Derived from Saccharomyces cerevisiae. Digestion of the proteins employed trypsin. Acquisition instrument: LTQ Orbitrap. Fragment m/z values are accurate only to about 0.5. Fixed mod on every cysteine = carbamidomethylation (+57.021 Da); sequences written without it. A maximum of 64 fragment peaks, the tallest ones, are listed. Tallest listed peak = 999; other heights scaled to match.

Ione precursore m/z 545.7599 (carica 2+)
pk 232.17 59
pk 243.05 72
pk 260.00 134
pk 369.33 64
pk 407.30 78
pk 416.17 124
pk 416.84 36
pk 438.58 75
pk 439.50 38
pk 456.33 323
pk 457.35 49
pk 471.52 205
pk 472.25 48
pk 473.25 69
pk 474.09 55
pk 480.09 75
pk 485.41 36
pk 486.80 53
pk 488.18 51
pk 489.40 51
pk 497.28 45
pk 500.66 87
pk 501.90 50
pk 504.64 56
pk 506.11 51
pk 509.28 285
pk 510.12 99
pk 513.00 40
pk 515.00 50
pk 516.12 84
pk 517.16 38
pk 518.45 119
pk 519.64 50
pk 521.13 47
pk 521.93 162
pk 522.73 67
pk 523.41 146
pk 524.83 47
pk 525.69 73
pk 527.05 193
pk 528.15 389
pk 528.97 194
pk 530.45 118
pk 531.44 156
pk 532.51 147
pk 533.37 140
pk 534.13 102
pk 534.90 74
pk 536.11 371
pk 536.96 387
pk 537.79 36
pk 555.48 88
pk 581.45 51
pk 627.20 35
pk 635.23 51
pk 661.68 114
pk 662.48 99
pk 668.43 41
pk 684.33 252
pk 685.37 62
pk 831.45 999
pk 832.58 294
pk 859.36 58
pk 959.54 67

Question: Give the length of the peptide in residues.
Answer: It has 9 residues.

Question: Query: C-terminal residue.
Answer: It is arginine (R).

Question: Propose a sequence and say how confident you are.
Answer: MQFEVSHGR
Estimated confidence: high, 99%

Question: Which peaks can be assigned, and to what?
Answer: b2-NH3 = 243.05; b2 = 260.00; y3 = 369.33; y7++ = 416.17; y4 = 456.33; y4 isotope = 457.35; b4 = 536.11; precursor-H2O++ = 536.96; y5 = 555.48; b5 = 635.23; y6 = 684.33; y6 isotope = 685.37; y7 = 831.45; y7 isotope = 832.58; b7 = 859.36; y8 = 959.54

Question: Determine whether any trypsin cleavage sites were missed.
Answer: None present.

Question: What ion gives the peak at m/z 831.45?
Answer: That's y7 at m/z 831.45, in other words the last 7 residues (FEVSHGR), charge 1+.

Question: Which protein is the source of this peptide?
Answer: Rho-GTPase-activating protein RGD2 (RGD2, P43556), residues 42 to 50.